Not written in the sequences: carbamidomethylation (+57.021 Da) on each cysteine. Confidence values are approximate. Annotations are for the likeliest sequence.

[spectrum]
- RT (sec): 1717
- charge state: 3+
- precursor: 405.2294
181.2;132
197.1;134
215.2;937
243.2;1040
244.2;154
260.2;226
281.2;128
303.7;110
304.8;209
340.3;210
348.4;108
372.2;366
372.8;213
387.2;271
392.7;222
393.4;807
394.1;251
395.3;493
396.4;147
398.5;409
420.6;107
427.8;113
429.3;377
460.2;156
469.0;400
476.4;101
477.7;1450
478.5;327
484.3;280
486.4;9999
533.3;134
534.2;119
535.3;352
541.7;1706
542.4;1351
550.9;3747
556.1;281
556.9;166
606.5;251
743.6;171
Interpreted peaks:
535.3 y4
606.5 y5 +A
372.2 y6++ +H
429.3 y7++ +N
486.4 y8++ +N
550.9 y9++ +E
243.2 b2 +LE
304.8 b5++ +NNH
541.7 y9-H2O++
395.3 b7-H2O++
215.2 a2
477.7 y8-NH3++ or y8-H2O++
Matches:
1. LENNHAQLLR(+6.02) | 0.99
Molecular formula: C45[13C]6H86N18O16; Mass error: -0.6 ppm; Explained intensity: 74%; Bonds covered: 6 of 9; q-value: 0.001; Source protein: Caveolae-associated protein 2 (Cavin2, Q63918); Residues: 142-151; Neutral mass: 1212.666 Da

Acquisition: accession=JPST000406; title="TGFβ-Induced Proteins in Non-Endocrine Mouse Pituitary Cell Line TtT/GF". Biological source: Mus musculus. Peptides were produced with trypsin as the protease. Spectra were acquired on LTQ Orbitrap. Fragment tolerance: 0.5 m/z.